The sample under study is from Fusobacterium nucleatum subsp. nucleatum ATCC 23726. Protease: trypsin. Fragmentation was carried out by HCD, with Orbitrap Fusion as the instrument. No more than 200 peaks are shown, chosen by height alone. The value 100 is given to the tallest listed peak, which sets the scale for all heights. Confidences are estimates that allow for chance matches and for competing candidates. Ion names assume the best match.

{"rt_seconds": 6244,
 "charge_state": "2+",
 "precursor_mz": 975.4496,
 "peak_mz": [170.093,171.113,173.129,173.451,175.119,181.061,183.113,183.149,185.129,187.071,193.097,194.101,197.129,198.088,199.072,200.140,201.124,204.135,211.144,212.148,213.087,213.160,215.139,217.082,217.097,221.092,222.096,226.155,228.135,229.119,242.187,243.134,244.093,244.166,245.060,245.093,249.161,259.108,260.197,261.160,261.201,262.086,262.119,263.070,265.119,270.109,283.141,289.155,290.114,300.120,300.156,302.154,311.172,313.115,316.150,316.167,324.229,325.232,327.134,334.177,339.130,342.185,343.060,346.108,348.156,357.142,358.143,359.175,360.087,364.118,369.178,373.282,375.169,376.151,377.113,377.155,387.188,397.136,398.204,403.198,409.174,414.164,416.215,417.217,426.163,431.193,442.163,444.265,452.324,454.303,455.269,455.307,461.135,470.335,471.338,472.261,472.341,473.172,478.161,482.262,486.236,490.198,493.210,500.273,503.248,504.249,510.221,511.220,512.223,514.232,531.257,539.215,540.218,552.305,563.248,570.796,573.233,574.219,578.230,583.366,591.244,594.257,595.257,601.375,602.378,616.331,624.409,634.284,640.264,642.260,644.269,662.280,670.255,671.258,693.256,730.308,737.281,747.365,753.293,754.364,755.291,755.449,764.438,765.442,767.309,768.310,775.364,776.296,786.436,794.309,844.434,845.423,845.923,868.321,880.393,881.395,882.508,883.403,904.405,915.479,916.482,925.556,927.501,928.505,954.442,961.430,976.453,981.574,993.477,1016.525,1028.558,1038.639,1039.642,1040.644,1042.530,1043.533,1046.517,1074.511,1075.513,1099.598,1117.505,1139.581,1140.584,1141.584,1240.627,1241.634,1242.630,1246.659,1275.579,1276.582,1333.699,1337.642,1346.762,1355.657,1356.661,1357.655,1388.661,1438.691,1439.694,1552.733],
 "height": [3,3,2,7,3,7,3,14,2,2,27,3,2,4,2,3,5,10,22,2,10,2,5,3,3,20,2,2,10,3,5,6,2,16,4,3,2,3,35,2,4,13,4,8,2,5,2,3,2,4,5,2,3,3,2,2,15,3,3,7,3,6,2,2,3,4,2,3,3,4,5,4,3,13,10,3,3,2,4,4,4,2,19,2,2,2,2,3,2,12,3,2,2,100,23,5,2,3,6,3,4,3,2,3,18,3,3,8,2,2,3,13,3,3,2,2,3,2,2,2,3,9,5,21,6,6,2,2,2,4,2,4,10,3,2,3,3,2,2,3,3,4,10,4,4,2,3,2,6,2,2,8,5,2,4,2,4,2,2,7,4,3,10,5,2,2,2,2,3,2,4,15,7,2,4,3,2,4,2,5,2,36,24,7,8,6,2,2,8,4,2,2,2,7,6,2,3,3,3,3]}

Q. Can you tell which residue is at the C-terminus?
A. Lysine [K].

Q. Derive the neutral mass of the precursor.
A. 1948.885 Da, the result of (m/z minus 1.00728) times 2.

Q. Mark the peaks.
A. y2 +LK at 260.197, y3 +I at 373.282, y4 +P at 470.335, y5 +M at 601.375, y6 +Y at 764.438, y7 +Y at 927.501, y8 +D at 1042.530, y9 +P at 1139.581, y10 +T at 1240.627, y11 +D at 1355.657, b2 +GY at 221.092, b3 +L at 334.177, y2-H2O at 242.187, y4-H2O at 452.324, y11-H2O at 1337.642, y12-CH4SO at 1438.691, y13-CH4SO at 1552.733, b3-H2O at 316.167, b4-NH3 at 431.193, b5-CH4SO at 531.257, b5-NH3 at 578.230, b6-NH3 at 693.256, b7-NH3 at 794.309, a2 at 193.097, int(PIL) at 324.229, int(MPI) at 342.185, int(M(ox)DT-H2O) at 346.108, int(M(ox)DT) at 364.118, int(LNM(ox)) at 375.169, int(PDY) at 376.151, int(NM(ox)D) at 377.113, int(DYY) at 442.163, int(MPIL) at 455.269, int(NM(ox)DT) at 478.161, int(LNM(ox)D) at 490.198, int(PDYY) at 539.215, int(PDYYM) at 670.255, int(PDYYMP) at 767.309, a2 M+1 at 194.101, b2 M+1 at 222.096, y2 M+1 at 261.201, int(PIL) M+1 at 325.232, int(PDY) M+1 at 377.155, y4 M+1 at 471.338, y4 M+2 at 472.341, int(PDYY) M+1 at 540.218, y5 M+1 at 602.378, int(PDYYM) M+1 at 671.258, y6 M+1 at 765.442, int(PDYYMP) M+1 at 768.310, y7 M+1 at 928.505, y8 M+1 at 1043.533, y9 M+1 at 1140.584, y9 M+2 at 1141.584, y10 M+1 at 1241.634, y10 M+2 at 1242.630, y11 M+1 at 1356.661, y11 M+2 at 1357.655, y12-CH4SO M+1 at 1439.694

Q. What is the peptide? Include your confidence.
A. GYLNM(ox)DTPDYYMPILK
Conf.: probable, 90%

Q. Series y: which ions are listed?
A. y2, y3, y4, y5, y6, y7, y8, y9, y10 and y11.